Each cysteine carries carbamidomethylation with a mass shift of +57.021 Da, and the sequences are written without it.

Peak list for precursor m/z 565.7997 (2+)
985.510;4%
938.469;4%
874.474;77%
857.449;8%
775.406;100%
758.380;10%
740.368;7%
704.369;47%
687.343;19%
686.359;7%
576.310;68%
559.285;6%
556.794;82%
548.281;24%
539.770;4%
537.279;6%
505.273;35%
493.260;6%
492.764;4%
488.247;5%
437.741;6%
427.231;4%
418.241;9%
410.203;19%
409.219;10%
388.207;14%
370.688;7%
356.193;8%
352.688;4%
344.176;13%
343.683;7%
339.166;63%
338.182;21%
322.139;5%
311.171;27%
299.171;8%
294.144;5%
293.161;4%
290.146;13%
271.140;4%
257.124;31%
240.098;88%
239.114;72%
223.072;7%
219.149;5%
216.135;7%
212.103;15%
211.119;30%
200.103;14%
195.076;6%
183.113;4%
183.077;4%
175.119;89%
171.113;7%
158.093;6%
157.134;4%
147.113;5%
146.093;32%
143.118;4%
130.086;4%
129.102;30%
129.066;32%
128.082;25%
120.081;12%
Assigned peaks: y(1) +R = 175.119 | y(2) +D = 290.146 | y(3) +K = 418.241 | y(4) +S = 505.273 | y(5) +A = 576.310 | y(6) +Q = 704.369 | y(6)^2+ = 352.688 | y(7) +A = 775.406 | y(7)^2+ = 388.207 | y(8) +V = 874.474 | y(8)^2+ = 437.741 | b(2) +QQ = 257.124 | b(3) +V = 356.193 | b(4) +A = 427.231 | y(1)-NH3 = 158.093 | y(4)-NH3 = 488.247 | y(5)-NH3 = 559.285 | y(6)-H2O = 686.359 | y(6)-NH3 = 687.343 | y(6)-H2O^2+ = 343.683 | y(6)-NH3^2+ = 344.176 | y(7)-NH3 = 758.380 | y(8)-NH3 = 857.449 | y(9)-NH3 = 985.510 | y(9)-H2O^2+ = 492.764 | y(9)-NH3^2+ = 493.260 | b(2)-H2O = 239.114 | b(2)-NH3 = 240.098 | b(3)-H2O = 338.182 | b(3)-NH3 = 339.166 | b(4)-H2O = 409.219 | b(4)-NH3 = 410.203 | b(5)-H2O = 537.279 | b(9)-H2O = 938.469 | precursor-H2O^2+ = 556.794 | internal VA-CO = 143.118 | internal VA = 171.113 | internal AQ = 200.103 | internal SK = 216.135 | internal AQA = 271.140 | internal QVA = 299.171
Rank 1: QQVAQASKDR, 99%
Modified residues: none; Precursor error: +0.8 ppm; Explained intensity: 77%; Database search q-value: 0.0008; Protein: Plasminogen activator inhibitor 1 (SERPINE1, P05121); Protein's organism: Homo sapiens; Neutral mass: 1129.585 Da; Cleavage: one end was not made by the enzyme

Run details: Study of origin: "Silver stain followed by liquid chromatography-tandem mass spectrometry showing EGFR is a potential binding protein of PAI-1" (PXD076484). Sample: Homo sapiens. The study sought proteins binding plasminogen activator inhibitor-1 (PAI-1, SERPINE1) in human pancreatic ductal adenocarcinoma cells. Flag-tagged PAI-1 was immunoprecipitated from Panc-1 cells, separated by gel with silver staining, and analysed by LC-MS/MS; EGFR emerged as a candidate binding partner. Protein cleavage by trypsin. Peptides were fragmented with HCD and the spectra were recorded on Q Exactive Plus.